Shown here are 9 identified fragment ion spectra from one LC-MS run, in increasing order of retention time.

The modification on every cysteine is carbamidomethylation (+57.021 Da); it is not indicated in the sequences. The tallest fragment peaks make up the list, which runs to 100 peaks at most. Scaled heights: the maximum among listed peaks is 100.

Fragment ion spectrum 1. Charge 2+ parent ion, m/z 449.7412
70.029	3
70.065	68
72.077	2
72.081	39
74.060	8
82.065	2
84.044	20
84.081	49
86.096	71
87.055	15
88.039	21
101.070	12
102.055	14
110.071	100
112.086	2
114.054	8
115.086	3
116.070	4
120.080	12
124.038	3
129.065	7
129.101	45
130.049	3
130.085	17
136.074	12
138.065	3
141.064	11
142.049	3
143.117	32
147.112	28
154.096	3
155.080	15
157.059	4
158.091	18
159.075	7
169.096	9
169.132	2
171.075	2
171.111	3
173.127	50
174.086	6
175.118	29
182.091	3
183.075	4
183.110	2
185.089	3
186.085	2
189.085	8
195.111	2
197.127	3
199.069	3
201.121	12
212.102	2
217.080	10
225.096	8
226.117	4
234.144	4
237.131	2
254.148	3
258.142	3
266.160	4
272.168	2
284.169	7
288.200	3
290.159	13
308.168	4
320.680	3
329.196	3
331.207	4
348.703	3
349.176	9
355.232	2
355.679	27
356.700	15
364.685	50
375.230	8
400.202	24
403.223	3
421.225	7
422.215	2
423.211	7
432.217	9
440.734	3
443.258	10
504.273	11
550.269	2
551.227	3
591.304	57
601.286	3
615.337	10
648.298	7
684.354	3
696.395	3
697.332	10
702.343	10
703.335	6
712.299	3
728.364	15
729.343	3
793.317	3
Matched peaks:
E-H2O immonium 84.044
L/I immonium 86.096
E immonium 102.055
H immonium 110.071
R-NH3 immonium 112.086
a2+ 143.117
y1-NH3+ 158.091
b2+ 171.111
y1+ 175.118
y2+ 288.200
b3-H2O+ 290.159
b3+ 308.168
y6-H2O++ 355.679
y6++ 364.685
y3+ 375.230
y7++ 421.225
parent-H2O++ 440.734
y4+ 504.273
y5+ 591.304
y6+ 728.364
Peptide: GIHSESLR [99%]
Mods: none | Intensity explained: 40% | Backbone bonds with an ion: 7 of 7

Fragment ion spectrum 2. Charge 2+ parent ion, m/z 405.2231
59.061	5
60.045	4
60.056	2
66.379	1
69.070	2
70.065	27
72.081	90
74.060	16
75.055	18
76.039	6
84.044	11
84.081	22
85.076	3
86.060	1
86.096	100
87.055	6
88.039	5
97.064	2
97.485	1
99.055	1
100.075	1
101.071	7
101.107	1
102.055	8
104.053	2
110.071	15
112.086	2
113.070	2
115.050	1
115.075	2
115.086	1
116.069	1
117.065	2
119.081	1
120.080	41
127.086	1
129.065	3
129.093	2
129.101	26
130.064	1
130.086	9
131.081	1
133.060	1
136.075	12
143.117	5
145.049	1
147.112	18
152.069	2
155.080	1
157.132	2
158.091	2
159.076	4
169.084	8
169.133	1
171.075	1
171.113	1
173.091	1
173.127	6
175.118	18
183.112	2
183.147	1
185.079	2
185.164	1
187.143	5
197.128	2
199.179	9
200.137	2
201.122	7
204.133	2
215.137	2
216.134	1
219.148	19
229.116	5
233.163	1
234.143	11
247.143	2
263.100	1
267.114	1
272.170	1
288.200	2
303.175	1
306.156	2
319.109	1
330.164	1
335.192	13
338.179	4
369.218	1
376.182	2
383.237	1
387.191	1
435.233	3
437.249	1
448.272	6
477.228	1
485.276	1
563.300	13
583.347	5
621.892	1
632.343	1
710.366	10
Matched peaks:
S immonium 60.045
V immonium 72.081
T immonium 74.060
K-NH3 immonium 84.081
L/I immonium 86.096
D immonium 88.039
K immonium 101.107
F immonium 120.080
y1-H2O+ 129.101
y1-NH3+ 130.086
y1+ 147.112
internal-IT-CO 187.143
internal-IT-H2O 197.128
internal-DI-CO 201.122
internal-IT 215.137
y2-H2O+ 216.134
a2+ 219.148
internal-DI 229.116
y2+ 234.143
b2+ 247.143
internal-FD 263.100
internal-DIT 330.164
y3+ 335.192
internal-FDI 376.182
y4+ 448.272
internal-FDIT 477.228
y5+ 563.300
y6+ 710.366
Peptide: VFDITSK [99%]
Mods: none | Intensity explained: 63% | Backbone bonds with an ion: 6 of 6

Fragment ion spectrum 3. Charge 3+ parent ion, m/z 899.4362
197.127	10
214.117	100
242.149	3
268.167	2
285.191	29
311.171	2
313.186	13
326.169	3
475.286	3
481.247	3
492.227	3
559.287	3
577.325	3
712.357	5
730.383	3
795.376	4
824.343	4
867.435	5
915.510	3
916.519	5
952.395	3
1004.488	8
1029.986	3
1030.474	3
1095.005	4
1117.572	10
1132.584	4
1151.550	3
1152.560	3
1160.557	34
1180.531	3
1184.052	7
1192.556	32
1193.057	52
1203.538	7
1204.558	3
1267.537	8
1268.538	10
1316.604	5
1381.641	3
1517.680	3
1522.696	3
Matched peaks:
internal-VP 197.127
b3+ 214.117
internal-AAV 242.149
a4+ 285.191
b4+ 313.186
internal-PVE 326.169
y4+ 492.227
y7+ 824.343
y8+ 952.395
y17++ 1029.986
y20-CH4SO++ 1160.557
y20-NH3++ 1184.052
y20++ 1192.556
y20++ 13C 1193.057
y11-CH4SO+ 1203.538
y11+ 1267.537
y11+ 13C 1268.538
y13+ 1517.680
Peptide: AAAVPVEFKEHHLSEVQNM[+15.9949]ASEEK [90%]
Mods: oxidation on M19 | Intensity explained: 78% | Backbone bonds with an ion: 8 of 23

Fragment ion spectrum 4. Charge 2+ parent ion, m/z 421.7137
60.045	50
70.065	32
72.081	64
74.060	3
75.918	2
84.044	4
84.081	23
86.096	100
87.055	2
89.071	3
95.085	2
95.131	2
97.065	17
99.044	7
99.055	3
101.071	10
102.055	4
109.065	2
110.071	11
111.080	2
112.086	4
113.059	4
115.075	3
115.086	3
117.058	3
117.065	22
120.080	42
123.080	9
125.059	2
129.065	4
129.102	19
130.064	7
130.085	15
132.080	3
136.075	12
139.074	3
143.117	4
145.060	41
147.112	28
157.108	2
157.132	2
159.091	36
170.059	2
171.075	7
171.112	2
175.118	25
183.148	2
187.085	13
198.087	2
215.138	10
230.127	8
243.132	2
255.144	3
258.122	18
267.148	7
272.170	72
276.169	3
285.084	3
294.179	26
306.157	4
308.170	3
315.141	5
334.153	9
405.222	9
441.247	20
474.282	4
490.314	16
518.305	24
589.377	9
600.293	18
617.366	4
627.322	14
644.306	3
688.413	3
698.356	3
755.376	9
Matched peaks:
a1+ 60.045
K-NH3 immonium 84.081
a2+ 117.065
F immonium 120.080
y1-H2O+ 129.102
y1-NH3+ 130.085
b2+ 145.060
y1+ 147.112
W immonium 159.091
b3-H2O+ 198.087
y2-H2O+ 276.169
y2+ 294.179
internal-GAW 315.141
y3+ 441.247
y4+ 627.322
y5+ 698.356
y6+ 755.376
Peptide: SGAWFFK [99%]
Mods: none | Intensity explained: 37% | Backbone bonds with an ion: 6 of 6
Looks chimeric with: RFTLVAWDPR (3+), giving y1+ 175.118, y2+ 272.170, b3+ 405.222, b4+ 518.305, y5+ 644.306, b6+ 688.413

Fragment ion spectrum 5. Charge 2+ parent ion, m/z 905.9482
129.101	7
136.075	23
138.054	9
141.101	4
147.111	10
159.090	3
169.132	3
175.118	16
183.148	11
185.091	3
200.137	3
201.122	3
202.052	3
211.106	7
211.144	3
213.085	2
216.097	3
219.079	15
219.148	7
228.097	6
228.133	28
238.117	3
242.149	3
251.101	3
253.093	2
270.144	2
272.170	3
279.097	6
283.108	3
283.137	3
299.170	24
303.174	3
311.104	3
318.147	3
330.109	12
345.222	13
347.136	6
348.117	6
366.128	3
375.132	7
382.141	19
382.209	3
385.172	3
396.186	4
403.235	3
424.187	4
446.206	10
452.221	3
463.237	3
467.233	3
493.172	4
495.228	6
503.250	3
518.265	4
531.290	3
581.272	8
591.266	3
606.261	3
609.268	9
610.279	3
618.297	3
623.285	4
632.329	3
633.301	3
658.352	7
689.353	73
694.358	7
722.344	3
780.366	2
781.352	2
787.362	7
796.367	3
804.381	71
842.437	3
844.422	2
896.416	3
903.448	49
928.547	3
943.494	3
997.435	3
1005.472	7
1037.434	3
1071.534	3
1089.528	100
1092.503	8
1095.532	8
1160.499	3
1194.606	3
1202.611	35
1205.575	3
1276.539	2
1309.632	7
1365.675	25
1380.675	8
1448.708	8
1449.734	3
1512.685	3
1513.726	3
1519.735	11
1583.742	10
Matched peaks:
Y immonium 136.075
W immonium 159.090
y1+ 175.118
a2+ 200.137
b2-NH3+ 211.106
internal-GTG 216.097
internal-AM[+15.9949] 219.079
b2+ 228.133
internal-M[+15.9949]Y-CO 283.108
b3+ 299.170
internal-M[+15.9949]Y 311.104
y3+ 345.222
internal-QAM[+15.9949] 347.136
internal-AM[+15.9949]Y 382.141
b4-CH4SO+ 382.209
internal-M[+15.9949]YI 424.187
b4+ 446.206
y9++ 452.221
internal-AM[+15.9949]YI 495.228
y5+ 531.290
a5+ 581.272
b5+ 609.268
y6+ 632.329
b6-CH4SO+ 658.352
y7+ 689.353
a6+ 694.358
b6+ 722.344
y8-NH3+ 787.362
y8+ 804.381
y9+ 903.448
b8-CH4SO+ 943.494
y10+ 1089.528
y11+ 1202.611
y12+ 1365.675
y13-CH4SO+ 1448.708
y14-CH4SO+ 1519.735
y14+ 1583.742
Peptide: VQAM[+15.9949]YIWVDGTGEGLR [90%]
Mods: oxidation on M4 | Intensity explained: 71% | Backbone bonds with an ion: 12 of 15

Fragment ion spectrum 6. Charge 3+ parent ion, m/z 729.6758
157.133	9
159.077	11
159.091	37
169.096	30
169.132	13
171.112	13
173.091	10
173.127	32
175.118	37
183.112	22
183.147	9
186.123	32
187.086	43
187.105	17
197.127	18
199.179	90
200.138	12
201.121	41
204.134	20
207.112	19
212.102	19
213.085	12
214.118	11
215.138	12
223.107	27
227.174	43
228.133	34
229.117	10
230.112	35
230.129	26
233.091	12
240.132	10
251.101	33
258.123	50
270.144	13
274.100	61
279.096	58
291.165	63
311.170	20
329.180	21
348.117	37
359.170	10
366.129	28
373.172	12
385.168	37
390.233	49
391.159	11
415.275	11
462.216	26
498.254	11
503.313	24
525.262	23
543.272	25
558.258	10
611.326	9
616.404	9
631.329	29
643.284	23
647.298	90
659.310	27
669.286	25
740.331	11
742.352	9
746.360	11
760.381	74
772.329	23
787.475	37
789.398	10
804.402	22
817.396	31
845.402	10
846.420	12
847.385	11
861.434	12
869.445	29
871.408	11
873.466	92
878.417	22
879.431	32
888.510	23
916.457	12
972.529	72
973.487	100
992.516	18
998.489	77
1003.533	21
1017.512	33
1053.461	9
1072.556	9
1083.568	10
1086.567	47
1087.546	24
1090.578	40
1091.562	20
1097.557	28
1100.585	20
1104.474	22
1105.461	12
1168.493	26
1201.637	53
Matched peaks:
a2+ 173.127
b2-H2O+ 183.112
b2+ 201.121
b4+ 373.172
b6-H2O+ 525.262
b6+ 543.272
y4+ 558.258
y5+ 659.310
y7-CH4SO+ 845.402
y15++ 879.431
y9+ 1053.461
y10+ 1168.493
Peptide: LSDGGLLLSYDGSSYTTYM[+15.9949]K [90%]
Mods: oxidation on M19 | Intensity explained: 10% | Backbone bonds with an ion: 8 of 19
Looks chimeric with: AWTQVLLGQAEDK (2+), giving b2+ 258.123, b3+ 359.170, y6+ 647.298, y7+ 760.381, y8+ 873.466, y11+ 1201.637

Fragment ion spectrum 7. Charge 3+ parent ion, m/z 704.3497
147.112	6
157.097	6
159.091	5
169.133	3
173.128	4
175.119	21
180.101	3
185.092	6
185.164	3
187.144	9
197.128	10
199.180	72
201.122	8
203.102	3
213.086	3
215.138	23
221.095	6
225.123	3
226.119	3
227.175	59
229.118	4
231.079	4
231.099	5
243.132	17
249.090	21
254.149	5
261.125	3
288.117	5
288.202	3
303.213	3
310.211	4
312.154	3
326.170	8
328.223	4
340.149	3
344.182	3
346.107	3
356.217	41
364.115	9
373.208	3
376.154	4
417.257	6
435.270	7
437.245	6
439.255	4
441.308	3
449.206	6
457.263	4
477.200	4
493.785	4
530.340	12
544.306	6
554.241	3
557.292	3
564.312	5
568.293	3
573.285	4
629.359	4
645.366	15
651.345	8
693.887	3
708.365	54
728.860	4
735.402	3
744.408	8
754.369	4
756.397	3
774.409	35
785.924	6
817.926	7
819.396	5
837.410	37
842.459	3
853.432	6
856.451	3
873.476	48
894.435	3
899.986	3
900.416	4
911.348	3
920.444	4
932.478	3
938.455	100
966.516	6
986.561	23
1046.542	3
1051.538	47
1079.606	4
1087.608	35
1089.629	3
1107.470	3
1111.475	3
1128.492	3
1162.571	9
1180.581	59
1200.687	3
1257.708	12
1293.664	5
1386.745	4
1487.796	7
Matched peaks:
y1+ 175.119
b2-CH4SO+ 185.092
a2+ 221.095
b2-H2O+ 231.079
b2+ 249.090
internal-TEG 288.117
y2+ 303.213
internal-ITI-H2O 310.211
internal-ITI 328.223
b3-H2O+ 346.107
b3+ 364.115
internal-DIM[+15.9949] 376.154
y3+ 417.257
y7++ 437.245
a4+ 449.206
b4+ 477.200
y8++ 493.785
y4+ 530.340
y9++ 544.306
y11++ 629.359
y5+ 645.366
y12++ 693.887
y13-H2O++ 735.402
y13++ 744.408
y6-H2O+ 756.397
y6+ 774.409
y14-CH4SO++ 785.924
y14++ 817.926
y7-NH3+ 856.451
y7+ 873.476
b8+ 911.348
y8+ 986.561
y9+ 1087.608
b10-H2O+ 1107.470
y10+ 1200.687
y11+ 1257.708
y12+ 1386.745
y13+ 1487.796
Peptide: M[+15.9949]TDIM[+15.9949]TEGITIVEDINKR [99%]
Mods: oxidation on M1 and oxidation on M5 | Intensity explained: 33% | Backbone bonds with an ion: 16 of 17

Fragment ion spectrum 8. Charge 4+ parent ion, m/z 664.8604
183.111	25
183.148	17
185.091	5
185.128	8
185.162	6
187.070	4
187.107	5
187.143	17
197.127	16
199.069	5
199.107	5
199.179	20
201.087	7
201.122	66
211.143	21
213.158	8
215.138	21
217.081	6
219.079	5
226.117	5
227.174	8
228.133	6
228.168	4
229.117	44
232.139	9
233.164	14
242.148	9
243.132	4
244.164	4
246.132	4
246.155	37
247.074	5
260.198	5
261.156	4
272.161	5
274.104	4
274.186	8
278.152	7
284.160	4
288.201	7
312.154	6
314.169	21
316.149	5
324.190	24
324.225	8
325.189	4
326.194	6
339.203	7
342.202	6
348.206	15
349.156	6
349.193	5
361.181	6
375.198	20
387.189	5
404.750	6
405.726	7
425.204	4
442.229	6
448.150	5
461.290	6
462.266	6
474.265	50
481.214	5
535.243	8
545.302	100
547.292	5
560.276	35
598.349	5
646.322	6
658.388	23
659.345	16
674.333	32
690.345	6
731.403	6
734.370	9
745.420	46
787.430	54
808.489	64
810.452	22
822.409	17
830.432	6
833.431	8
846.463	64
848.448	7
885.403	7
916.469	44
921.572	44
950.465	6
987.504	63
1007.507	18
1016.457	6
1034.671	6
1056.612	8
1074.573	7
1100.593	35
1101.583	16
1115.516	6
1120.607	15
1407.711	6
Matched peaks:
a3+ 244.164
y2+ 246.155
b3+ 272.161
internal-PII 324.225
b7-H2O++ 339.203
b7++ 348.206
y3+ 375.198
b8++ 404.750
internal-DQGM[+15.9949] 448.150
b9++ 461.290
y4+ 474.265
y5+ 545.302
b6+ 598.349
y6+ 658.388
y7+ 745.420
b8+ 808.489
y8+ 846.463
b9+ 921.572
y10+ 1074.573
Peptide: TAVKPTPIILTDQGM[+15.9949]DLTSLAVEAR [98%]
Mods: oxidation on M15 | Intensity explained: 34% | Backbone bonds with an ion: 13 of 24
Looks chimeric with: EVLAELEALEGR (2+), giving b2+ 229.117, y2+ 232.139, b3+ 342.202, y3+ 361.181, y7+ 787.430, y8+ 916.469, y9+ 987.504, y10+ 1100.593

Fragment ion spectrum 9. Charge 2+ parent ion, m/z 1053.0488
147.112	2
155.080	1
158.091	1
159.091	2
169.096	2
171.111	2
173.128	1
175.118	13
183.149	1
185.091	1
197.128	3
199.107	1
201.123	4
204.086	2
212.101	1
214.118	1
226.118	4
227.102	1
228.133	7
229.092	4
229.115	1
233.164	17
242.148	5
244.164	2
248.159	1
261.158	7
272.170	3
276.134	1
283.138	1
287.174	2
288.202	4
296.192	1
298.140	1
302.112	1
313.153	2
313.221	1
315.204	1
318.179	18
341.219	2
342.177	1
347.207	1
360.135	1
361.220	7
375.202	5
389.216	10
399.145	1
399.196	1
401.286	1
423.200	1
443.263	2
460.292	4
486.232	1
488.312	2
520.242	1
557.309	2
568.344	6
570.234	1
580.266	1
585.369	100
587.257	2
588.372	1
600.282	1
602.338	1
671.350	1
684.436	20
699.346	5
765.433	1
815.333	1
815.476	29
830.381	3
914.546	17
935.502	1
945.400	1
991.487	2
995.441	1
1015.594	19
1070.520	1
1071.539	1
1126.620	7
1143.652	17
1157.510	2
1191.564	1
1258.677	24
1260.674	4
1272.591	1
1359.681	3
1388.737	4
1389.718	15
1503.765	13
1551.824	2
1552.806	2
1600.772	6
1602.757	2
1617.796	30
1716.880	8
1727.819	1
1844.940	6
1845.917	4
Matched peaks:
y1-NH3+ 158.091
internal-IG 171.111
internal-TV-CO 173.128
y1+ 175.118
internal-PS 185.091
internal-VP 197.128
internal-TV 201.123
internal-VN 214.118
internal-GAV 228.133
internal-NN 229.092
a2+ 233.164
internal-IGA 242.148
b2+ 261.158
y2+ 288.202
b3+ 318.179
internal-IGAV 341.219
internal-GAVN 342.177
internal-NNM 360.135
a4+ 361.220
b4+ 389.216
internal-AVNN 399.196
y3+ 401.286
y4+ 488.312
y5-NH3+ 568.344
y5+ 585.369
y6+ 684.436
b7-NH3+ 699.346
y7+ 815.476
b8-NH3+ 830.381
y8+ 914.546
b9-NH3+ 945.400
y9+ 1015.594
y10-NH3+ 1126.620
y10+ 1143.652
y11+ 1258.677
b12-H2O+ 1272.591
y12+ 1389.718
y13+ 1503.765
y15+ 1716.880
y17+ 1844.940
Peptide: FIGAVNNMDQTVMVPSLLR [99%]
Mods: none | Intensity explained: 75% | Backbone bonds with an ion: 16 of 18

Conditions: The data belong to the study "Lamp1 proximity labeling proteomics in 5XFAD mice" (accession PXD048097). Origin (species): Mus musculus. Proximity labeling proteomics was used to identify the proteome of plaque-associated axonal spheroids in Alzheimer's disease model mice. Brain sections from 5XFAD mice were labeled using Lamp1 as the bait and compared with a control labeling reaction. The peptides result from digestion with trypsin. Run on Q Exactive, fragmented with HCD.